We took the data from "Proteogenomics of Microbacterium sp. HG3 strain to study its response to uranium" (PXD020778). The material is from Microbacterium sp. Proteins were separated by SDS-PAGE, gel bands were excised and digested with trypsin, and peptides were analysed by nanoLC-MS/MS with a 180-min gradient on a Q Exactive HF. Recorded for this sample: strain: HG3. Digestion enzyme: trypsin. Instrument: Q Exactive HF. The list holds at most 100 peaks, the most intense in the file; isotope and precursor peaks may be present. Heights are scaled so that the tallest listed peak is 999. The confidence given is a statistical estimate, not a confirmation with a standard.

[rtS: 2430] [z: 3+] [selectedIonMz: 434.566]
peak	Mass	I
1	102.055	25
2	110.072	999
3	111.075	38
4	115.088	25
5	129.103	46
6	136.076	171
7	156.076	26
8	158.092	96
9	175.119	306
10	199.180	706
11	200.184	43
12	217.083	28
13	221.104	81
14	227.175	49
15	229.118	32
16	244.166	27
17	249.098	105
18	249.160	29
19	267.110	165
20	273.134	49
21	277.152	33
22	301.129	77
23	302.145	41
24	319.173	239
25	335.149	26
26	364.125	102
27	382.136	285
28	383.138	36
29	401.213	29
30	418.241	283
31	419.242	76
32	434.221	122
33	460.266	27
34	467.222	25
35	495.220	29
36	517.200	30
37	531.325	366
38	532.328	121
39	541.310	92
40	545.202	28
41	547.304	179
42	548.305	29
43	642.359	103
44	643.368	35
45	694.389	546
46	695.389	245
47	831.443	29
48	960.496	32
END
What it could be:
1. LIDEHYLVGSR, probability 0.70
2. LLDEHYLVGSR, probability 0.30
Observed mass: 1300.676 Da
Peak identities for the leading candidate: 110.072 imm(H); 199.180 a2; 694.389 y6; 531.325 y5; 175.119 y1; 382.136 int(DEH); 418.241 y4; 695.389 y6 isotope; 319.173 y3; 136.076 imm(Y); 267.110 int(EH); 532.328 y5 isotope; 249.098 int(EH-H2O); 364.125 int(DEH-H2O); 158.092 y1-NH3; 301.129 int(HY); 419.242 y4 isotope; 227.175 b2; 273.134 int(HY-CO); 200.184 a2 isotope; 302.145 y3-NH3; 111.075 imm(H) isotope; 383.138 int(DEH) isotope; 277.152 int(YL); 229.118 int(ID); 960.496 y8; 249.160 int(YL-CO); 831.443 y7; 401.213 y4-NH3; 495.220 int(IDEH); 545.202 int(DEHY); 102.055 imm(E)